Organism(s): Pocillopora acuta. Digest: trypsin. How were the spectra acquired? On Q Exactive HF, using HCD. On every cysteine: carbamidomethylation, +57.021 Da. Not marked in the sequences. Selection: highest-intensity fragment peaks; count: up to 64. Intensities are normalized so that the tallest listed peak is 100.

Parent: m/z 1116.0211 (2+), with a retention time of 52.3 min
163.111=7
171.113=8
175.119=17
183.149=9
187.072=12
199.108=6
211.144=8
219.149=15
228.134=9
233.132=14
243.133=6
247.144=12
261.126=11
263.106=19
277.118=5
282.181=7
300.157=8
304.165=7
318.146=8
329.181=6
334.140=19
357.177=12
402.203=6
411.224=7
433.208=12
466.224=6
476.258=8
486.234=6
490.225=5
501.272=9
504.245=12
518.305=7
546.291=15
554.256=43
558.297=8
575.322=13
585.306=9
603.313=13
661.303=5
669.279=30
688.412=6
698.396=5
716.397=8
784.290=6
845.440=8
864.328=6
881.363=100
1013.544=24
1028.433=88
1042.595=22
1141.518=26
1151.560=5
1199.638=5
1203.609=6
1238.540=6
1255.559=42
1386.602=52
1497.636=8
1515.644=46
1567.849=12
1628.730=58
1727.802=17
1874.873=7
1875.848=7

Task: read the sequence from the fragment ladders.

The uncharged mass of the precursor at m/z 1116.0211 (2+) is 2230.028 Da.

y series, reading in from the C-terminus, initial value water plus a proton (19.018):
y1 175.119: +156.101 = R
y2 304.165: +129.046 = E
y4 554.256: +250.091 = a gap that fits S + Y (order open)
y5 669.279: +115.023 = D
y7 881.363: +212.084 = a gap that fits D + P (order open)
y8 1028.433: +147.070 = F
y9 1141.518: +113.085 = L/I
y10 1255.559: +114.041 = N
y11 1386.602: +131.043 = M
y12 1515.644: +129.042 = E
y13 1628.730: +113.086 = L/I
y14 1727.802: +99.072 = V
y15 1874.873: +147.071 = F
Gap between the last y ion and the whole peptide (MH+): 356.16 = residues not identified by this step

b-ion series, N-terminus onward, starting at 1.007 (a proton):
b2 171.113: +170.106 = a gap that fits A + V, or G + L/I (order open)
b3 228.134: +57.021 = G
b4 357.177: +129.043 = E
b5 504.245: +147.068 = F
b6 603.313: +99.068 = V
b7 716.397: +113.084 = L/I
b8 845.440: +129.043 = E
b(n) 1203.609: +358.169 = residues not identified by this step

The steps fix <170.106>GEFVLEMNLF<212.084>D<250.091>ER, where a mass stands for residues that they leave open. L is written for L/I.

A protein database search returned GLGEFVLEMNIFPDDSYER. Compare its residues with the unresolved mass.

GL weighs 170.106, for the gap of 170.106.
PD weighs 212.080, for the gap of 212.084.
SY weighs 250.095, for the gap of 250.091.
Calculated mass 2230.025 Da; observed 2230.028 Da.

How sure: secure, 99%
Ions assigned:
y7	881.363
y8	1028.433
y13	1628.730
y11	1386.602
y12	1515.644
y4	554.256
y10	1255.559
y5	669.279
y9	1141.518
internal-GEF	334.140
y1	175.119
y14	1727.802
internal-FV-CO	219.149
b6	603.313
a6	575.322
b4	357.177
internal-GEFV	433.208
internal-GE	187.072
internal-FV	247.144
b5	504.245
b3	228.134
b6-H2O	585.306
internal-LGE	300.157
b2	171.113
b7	716.397
y12-H2O	1497.636
b8	845.440
y15	1874.873
y2	304.165
b5-H2O	486.234
b11	1203.609
a4	329.181
y10-NH3	1238.540
internal-LE	243.133
internal-EF	277.118